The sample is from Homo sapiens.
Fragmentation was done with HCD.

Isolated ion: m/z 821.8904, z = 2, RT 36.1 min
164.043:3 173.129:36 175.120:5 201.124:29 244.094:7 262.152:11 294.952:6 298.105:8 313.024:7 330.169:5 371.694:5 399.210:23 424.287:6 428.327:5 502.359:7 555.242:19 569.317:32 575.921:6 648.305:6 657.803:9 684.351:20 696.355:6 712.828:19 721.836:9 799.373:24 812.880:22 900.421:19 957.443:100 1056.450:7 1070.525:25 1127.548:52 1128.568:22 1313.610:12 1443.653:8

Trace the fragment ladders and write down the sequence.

The precursor has m/z 821.8904 and charge 2+, which gives a neutral mass of 1641.766 Da.

y series, read from the C-terminus, beginning at water plus a proton (19.018):
y1 175.120: +156.102 = R
y2 262.152: +87.032 = S
y3 399.210: +137.058 = H
y5 569.317: +170.107 = a gap that could be A + V, or G + L/I
y6 684.351: +115.034 = D
y7 799.373: +115.022 = D
y8 900.421: +101.048 = T
y9 957.443: +57.022 = G
y10 1070.525: +113.082 = L/I
y11 1127.548: +57.023 = G
y 1313.610: +186.062 = a gap that could be W, or A + D, or E + G
Taking the last y ion from MH+ leaves 329.16 = residues left unassigned

The b ions, taken from the N-terminus, build up from a proton (1.007):
b2 201.124: +200.117 = a gap that could be L/I + S, or T + V
b3 330.169: +129.045 = E

What the steps support is <200.117>E<186.062>GLGTDD<170.107>HSR; they leave the rest open. Each L may be isoleucine.

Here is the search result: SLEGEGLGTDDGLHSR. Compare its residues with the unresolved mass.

The gap of 200.117 is SL, calculated 200.116.
The gap of 186.062 is GE, calculated 186.064.
The gap of 170.107 is GL, calculated 170.106.
Total: 1641.759 Da calculated, 1641.766 Da from the precursor.

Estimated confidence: 0.99
Labelled peaks: 173.129: a2 | 175.120: y1 | 201.124: b2 | 244.094: GEG internal | 262.152: y2 | 330.169: b3 | 399.210: y3 | 555.242: b6-H2O | 569.317: y5 | 648.305: y13-H2O(2+) | 684.351: y6 | 712.828: y14-H2O(2+) | 721.836: y14(2+) | 799.373: y7 | 812.880: parent-H2O(2+) | 900.421: y8 | 957.443: y9 | 1056.450: b11-H2O | 1070.525: y10 | 1127.548: y11 | 1313.610: y13